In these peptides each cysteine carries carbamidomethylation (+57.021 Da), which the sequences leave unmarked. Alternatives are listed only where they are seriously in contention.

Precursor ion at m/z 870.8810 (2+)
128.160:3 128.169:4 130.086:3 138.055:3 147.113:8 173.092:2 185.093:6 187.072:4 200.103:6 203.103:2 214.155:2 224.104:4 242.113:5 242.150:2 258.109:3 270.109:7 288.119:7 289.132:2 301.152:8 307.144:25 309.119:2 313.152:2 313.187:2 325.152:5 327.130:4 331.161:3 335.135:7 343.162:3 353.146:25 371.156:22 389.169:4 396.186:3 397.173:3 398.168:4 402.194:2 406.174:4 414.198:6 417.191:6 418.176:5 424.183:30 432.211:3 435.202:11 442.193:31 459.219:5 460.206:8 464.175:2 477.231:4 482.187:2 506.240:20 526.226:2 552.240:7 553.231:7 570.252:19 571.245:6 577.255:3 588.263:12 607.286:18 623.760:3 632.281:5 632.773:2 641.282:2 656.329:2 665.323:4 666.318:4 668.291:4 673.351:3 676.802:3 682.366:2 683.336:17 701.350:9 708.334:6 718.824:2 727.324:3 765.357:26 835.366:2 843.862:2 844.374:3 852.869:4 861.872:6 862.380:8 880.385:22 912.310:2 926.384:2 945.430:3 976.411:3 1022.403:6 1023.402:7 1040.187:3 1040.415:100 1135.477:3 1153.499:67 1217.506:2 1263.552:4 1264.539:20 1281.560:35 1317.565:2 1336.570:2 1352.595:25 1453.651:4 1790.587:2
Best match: EGTTAQICDGTTAQCK 99%
Theoretical neutral mass: 1739.7454 Da
Precursor mass error: +1.1 ppm
Bonds covered: 14 of 15
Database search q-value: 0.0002
Protein match: Uncharacterized protein (WBGene00104946, A0A8R1YFW3)
Location: 1554-1569
Taxon: Pristionchus pacificus
Precursor neutral mass: 1739.747 Da
Order not shown by the fragments: E1-G2
Fragment assignments: 147.113 y1, 307.144 y2, 435.202 y3, 506.240 y4, 607.286 y5, 708.334 y6, 765.357 y7, 880.385 y8, 1040.415 y9, 1153.499 y10, 577.255 y10^2, 1281.560 y11, 641.282 y11^2, 1352.595 y12, 676.802 y12^2, 1453.651 y13, 727.324 y13^2, 187.072 b2, 288.119 b3, 389.169 b4, 460.206 b5, 588.263 b6, 701.350 b7, 976.411 b9, 130.086 y1-NH3, 289.132 y2-H2O, 417.191 y3-H2O, 418.176 y3-NH3, 1022.403 y9-H2O, 1263.552 y11-H2O, 1264.539 y11-NH3, 632.281 y11-H2O^2, 632.773 y11-NH3^2, 668.291 y12-NH3^2, 270.109 b3-H2O, 371.156 b4-H2O, 442.193 b5-H2O, 570.252 b6-H2O, 683.336 b7-H2O, 1217.506 b12-H2O, 432.211 a5, 673.351 a7, 861.872 parent-H2O^2, 173.092 int TA, 185.093 int TT-H2O, 200.103 int AQ, 203.103 int TT, 214.155 int QI-CO, 242.150 int QI, 301.152 int TAQ, 313.187 int AQI, 331.161 int GTTA, 862.380 parent-H2O^2 isotope

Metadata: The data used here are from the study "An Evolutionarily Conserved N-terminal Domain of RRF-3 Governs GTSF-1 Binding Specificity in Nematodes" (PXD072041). Species in the dataset: Caenorhabditis briggsae and Pristionchus pacificus. The sample: material: whole animals (gravid adults); genotype: wild type; treatment: IgG control (rabbit IgG); time: adult; extract: immunoprecipitation. enzyme=trypsin. Instrument and fragmentation method: Q Exactive Plus, HCD.